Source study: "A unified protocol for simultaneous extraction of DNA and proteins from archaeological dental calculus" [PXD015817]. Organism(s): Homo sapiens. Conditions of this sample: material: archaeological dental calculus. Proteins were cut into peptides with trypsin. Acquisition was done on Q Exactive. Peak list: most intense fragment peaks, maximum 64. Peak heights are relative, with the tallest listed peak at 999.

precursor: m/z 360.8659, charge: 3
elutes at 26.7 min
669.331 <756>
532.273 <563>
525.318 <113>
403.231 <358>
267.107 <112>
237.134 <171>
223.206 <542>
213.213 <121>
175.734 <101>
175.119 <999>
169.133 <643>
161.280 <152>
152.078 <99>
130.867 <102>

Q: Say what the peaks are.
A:
ion	m/z
y1	175.119
y3	403.231
y4	532.273
y5	669.331
internal VH	237.134
internal HE	267.107

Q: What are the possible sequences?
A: SKPVHELN(+0.98)R
Estimated probability: 0.98

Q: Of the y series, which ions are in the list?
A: y1, y3, y4 and y5.

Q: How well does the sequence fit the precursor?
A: Theory gives m/z 360.8647; the error is then +3.2 ppm.

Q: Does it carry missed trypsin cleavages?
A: No, none.

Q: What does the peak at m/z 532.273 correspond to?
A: m/z 532.273 = y4; the last 4 residues (ELNR), charge 1+.